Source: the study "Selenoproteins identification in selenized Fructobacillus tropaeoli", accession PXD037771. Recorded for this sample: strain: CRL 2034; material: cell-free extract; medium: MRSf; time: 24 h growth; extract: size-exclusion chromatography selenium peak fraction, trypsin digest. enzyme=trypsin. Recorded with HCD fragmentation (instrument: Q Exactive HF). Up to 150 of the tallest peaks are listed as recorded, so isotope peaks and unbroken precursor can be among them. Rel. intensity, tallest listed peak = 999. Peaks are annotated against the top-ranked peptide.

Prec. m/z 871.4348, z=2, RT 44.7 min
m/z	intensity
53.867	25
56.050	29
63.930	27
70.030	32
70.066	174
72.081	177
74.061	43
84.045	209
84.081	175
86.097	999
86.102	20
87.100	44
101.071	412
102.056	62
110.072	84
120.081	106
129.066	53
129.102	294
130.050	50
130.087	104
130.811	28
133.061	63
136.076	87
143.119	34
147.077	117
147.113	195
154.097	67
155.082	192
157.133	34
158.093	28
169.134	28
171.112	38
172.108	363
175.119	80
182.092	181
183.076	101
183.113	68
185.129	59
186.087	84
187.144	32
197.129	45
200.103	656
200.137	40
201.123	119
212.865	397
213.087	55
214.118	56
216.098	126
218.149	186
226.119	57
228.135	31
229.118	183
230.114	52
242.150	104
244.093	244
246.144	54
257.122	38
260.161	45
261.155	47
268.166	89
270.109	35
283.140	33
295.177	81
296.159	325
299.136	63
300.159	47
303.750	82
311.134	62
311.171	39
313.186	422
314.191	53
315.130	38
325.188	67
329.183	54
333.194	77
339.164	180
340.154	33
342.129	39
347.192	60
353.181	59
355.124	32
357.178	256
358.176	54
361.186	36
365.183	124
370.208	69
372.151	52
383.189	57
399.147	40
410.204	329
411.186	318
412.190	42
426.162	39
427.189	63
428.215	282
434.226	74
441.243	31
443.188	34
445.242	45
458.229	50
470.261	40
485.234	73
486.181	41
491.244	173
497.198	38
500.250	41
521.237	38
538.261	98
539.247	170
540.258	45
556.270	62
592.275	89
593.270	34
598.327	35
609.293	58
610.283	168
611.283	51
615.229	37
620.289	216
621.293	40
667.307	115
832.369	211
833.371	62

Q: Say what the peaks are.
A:
* 147.11 = y1 +K
* 218.15 = y2 +A
* 347.19 = y3 +E
* 434.23 = y4 +S
* 491.24 = y5 +G
* 620.29 = y6 +E
* 832.37 = y8 +PD
* 200.10 = b2 +QA
* 313.19 = b3 +L
* 428.22 = b4 +D
* 556.27 = b5 +Q
* 129.10 = y1-18
* 130.09 = y1-17
* 200.14 = y2-18
* 201.12 = y2-17
* 329.18 = y3-18
* 182.09 = b2-18
* 183.08 = b2-17
* 295.18 = b3-18
* 296.16 = b3-17
* 410.20 = b4-18
* 411.19 = b4-17
* 538.26 = b5-18
* 539.25 = b5-17
* 609.29 = b6-18
* 610.28 = b6-17
* 667.31 = b7-17
* 101.07 = a1
* 172.11 = a2
* 129.07 = int AG
* 143.12 = int GL-28
* 157.13 = int AL-28
* 171.11 = int GL
* 185.13 = int AL
* 213.09 = int PD
* 216.10 = int DQ-28
* 229.12 = int LD
* 242.15 = int AGL
* 244.09 = int DQ
* 257.12 = int QAG
* 315.13 = int DQA
* 342.13 = int PDE
* 357.18 = int LDQ
* 370.21 = int QAGL
* 372.15 = int DQAG
* 486.18 = int PDEGS
* 615.23 = int PDEGSE
* 70.07 = immonium P
* 84.05 = immonium E-18
* 84.08 = immonium K-17
* 86.10 = immonium L/I
* 102.06 = immonium E
* 87.10 = immonium L/I M+1
* 314.19 = b3 M+1
* 412.19 = b4-17 M+1
* 611.28 = b6-17 M+1
* 621.29 = y6 M+1
* 833.37 = y8 M+1

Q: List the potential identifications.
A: QALDQAGLLPDEGSEAK
Posterior probability: 99%
Competing matches: none close

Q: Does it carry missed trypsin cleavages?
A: None present.

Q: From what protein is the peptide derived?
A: 3-oxoacyl-[acyl-carrier-protein] synthase 2 (R53137_KAKDMLNK_00838, A0ABN9YS26), residues 82 to 98; it is shared, with other genes numbering 1.

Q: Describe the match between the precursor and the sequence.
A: Calculated m/z 871.4338 implies an error of +1.2 ppm.